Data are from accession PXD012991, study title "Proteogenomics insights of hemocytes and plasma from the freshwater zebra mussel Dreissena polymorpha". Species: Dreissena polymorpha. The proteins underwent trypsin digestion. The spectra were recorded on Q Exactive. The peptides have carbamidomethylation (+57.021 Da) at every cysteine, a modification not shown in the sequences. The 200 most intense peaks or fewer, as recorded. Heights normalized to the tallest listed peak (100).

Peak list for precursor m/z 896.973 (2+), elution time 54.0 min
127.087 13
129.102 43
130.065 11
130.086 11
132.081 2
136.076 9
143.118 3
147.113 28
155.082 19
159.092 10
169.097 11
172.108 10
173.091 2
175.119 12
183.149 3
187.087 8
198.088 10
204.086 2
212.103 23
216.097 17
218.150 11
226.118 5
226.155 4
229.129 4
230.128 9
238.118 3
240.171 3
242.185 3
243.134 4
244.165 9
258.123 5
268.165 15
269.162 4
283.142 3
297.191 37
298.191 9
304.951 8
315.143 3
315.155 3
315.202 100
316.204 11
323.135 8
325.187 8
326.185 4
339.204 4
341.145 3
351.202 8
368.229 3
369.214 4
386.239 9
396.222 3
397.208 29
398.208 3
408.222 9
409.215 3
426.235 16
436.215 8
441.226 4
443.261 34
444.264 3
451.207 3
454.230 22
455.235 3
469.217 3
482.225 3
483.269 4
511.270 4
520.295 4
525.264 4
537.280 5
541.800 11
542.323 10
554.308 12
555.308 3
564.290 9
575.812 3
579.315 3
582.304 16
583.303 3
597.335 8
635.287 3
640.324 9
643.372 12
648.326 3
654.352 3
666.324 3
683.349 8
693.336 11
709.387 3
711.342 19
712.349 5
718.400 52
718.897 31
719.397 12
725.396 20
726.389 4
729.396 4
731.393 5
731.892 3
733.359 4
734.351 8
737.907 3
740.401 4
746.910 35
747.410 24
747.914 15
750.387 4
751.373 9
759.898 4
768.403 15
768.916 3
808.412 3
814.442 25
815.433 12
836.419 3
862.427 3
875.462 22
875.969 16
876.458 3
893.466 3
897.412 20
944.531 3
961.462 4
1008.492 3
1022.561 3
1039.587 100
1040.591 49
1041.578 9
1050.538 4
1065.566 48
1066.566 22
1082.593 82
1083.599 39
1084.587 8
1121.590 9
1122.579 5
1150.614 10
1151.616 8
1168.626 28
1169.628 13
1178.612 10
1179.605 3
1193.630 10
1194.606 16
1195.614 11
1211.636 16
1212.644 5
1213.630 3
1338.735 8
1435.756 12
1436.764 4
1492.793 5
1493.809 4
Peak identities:
147.113	y1 +K
218.150	y2 +A
315.202	y3 +P
386.239	y4 +A
443.261	y5 +G
542.323	y6 +V
643.372	y7 +T
814.442	y9 +GN
1082.593	y11 +PK[+43.0058]
541.800	y11(2+)
1211.636	y12 +E
768.403	y16(2+)
258.123	b2 +AW
315.143	b3 +G
469.217	b5 +PG
582.304	b6 +L
711.342	b7 +E
129.102	y1-H2O
130.086	y1-NH3
297.191	y3-H2O
368.229	y4-H2O
369.214	y4-NH3
426.235	y5-NH3
740.401	y8-NH3
1065.566	y11-NH3
1193.630	y12-H2O
1194.606	y12-NH3
654.352	y13-NH3(2+)
731.393	y15-NH3(2+)
759.898	y16-NH3(2+)
451.207	b5-H2O
564.290	b6-H2O
693.336	b7-H2O
230.128	a2
441.226	a5
554.308	a6
683.349	a7
212.103	internal-GPG
226.118	internal-GAP
268.165	internal-PGL
325.187	internal-GPGL
397.208	internal-PGLE
159.092	Imm-W
316.204	y3 M+1
398.208	internal-PGLE M+1
444.264	y5 M+1
555.308	a6 M+1
583.303	b6 M+1
712.349	b7 M+1
731.892	y15-NH3(2+) M+1
1066.566	y11-NH3 M+1
1083.599	y11 M+1
1195.614	y12-NH3 M+1
1212.644	y12 M+1
Peptide matches:
1. AWGPGLEPK[+43.0058]GNTVGAPAK (90%)
Modifications: carbamylation on K9
Molecular formula: C80H125N23O24
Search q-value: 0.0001
Precursor neutral mass: 1791.931 Da
Stretches of unproven order: A1-W2, P4-G5, P8-K9, G10-N11